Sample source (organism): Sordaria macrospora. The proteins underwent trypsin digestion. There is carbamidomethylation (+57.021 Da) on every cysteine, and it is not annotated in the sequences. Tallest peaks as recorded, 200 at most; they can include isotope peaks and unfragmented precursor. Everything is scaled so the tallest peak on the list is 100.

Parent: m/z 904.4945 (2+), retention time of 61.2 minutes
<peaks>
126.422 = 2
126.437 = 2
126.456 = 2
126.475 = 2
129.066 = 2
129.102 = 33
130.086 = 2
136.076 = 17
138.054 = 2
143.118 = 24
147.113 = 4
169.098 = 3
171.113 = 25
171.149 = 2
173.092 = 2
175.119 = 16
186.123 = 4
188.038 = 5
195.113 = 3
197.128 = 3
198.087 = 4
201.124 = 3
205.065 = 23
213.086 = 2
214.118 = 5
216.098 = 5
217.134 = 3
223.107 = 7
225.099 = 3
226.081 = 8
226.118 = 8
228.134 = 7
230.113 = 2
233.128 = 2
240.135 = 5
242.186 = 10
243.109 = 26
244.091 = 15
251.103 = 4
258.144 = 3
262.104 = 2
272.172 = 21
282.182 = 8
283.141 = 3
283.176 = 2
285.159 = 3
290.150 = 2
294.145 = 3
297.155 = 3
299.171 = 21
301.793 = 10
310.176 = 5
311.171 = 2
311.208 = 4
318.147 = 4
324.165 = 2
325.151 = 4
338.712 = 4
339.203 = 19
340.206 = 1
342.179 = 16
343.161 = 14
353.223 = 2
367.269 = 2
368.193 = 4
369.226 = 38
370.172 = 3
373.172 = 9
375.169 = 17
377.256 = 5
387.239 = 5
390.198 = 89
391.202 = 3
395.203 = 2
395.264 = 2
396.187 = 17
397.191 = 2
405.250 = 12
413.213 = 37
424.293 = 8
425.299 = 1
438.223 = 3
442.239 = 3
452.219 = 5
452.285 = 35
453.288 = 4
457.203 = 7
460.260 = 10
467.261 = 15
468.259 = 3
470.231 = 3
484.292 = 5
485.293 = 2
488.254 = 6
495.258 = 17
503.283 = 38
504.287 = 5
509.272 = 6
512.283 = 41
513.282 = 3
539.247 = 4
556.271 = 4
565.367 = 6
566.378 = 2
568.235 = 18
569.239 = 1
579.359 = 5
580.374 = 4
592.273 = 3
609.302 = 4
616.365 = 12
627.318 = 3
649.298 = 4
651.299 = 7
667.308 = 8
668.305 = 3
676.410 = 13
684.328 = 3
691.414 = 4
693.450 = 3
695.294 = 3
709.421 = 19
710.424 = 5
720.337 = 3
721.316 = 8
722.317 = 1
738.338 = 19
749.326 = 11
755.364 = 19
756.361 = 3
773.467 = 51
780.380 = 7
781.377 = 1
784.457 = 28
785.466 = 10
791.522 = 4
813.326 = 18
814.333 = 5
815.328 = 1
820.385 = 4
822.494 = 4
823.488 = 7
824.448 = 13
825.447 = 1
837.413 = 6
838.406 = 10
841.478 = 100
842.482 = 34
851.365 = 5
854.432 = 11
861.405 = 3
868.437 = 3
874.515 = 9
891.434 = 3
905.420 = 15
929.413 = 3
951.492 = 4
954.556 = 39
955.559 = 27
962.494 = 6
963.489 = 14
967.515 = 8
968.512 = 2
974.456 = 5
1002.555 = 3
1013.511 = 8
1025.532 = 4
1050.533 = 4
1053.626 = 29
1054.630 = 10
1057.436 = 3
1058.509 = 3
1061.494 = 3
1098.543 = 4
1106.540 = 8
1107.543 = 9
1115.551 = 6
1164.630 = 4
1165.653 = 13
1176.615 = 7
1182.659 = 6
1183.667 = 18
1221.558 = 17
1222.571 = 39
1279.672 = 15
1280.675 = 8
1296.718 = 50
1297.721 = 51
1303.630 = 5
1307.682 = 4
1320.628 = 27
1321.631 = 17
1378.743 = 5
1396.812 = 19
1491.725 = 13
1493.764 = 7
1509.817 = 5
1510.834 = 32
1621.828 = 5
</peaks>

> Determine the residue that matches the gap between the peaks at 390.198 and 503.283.
gap=113.085; residue=leucine or isoleucine (L/I); residue mass=113.084

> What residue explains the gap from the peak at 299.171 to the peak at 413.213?
Gap of 114.042 observed, consistent with residue mass 114.043 for asparagine (N).

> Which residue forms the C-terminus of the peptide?
N, asparagine.

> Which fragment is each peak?
262.104: y2 +EN; 390.198: y3 +K; 503.283: y4 +I; 616.365: y5 +L; 784.457: y7 +PA; 841.478: y8 +G; 954.556: y9 +I; 1053.626: y10 +V; 1182.659: y11 +E; 1296.718: y12 +N; 1509.817: y14 +NV; 171.113: b2 +AV; 299.171: b3 +Q; 413.213: b4 +N; 512.283: b5 +V; 755.364: b7 +NE; 854.432: b8 +V; 967.515: b9 +I; 244.091: y2-H2O; 373.172: y3-NH3; 824.448: y8-NH3; 1165.653: y11-NH3; 1279.672: y12-NH3; 1378.743: y13-NH3; 395.203: b4-H2O; 396.187: b4-NH3; 495.258: b5-NH3; 609.302: b6-NH3; 738.338: b7-NH3; 837.413: b8-NH3; 143.118: a2; 169.098: int PA; 186.123: int NV-CO; 214.118: int NV; 226.118: int GPA; 228.134: int VQ; 240.135: int KE-H2O; 242.186: int IK; 243.109: int QN; 258.144: int KE; 282.182: int PAL; 325.151: int VNE-H2O; 339.203: int IGPA; 342.179: int VQN; 343.161: int VNE; 395.264: int PALI; 457.203: int NVNE; 340.206: int IGPA M+1; 391.202: y3 M+1; 397.191: b4-NH3 M+1; 504.287: y4 M+1; 513.282: b5 M+1; 756.361: b7 M+1; 785.466: y7 M+1; 825.447: y8-NH3 M+1; 842.482: y8 M+1; 955.559: y9 M+1; 968.512: b9 M+1; 1054.630: y10 M+1; 1280.675: y12-NH3 M+1; 1297.721: y12 M+1

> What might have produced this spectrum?
AVQNVNEVIGPALIKEN [very likely]

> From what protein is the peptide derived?
Enolase (SMACR_00379, A0A8S8ZQ61), residues 65 to 81.

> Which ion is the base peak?
The signal at m/z 841.478 is annotated y8: the last 8 residues (GPALIKEN), charge 1+.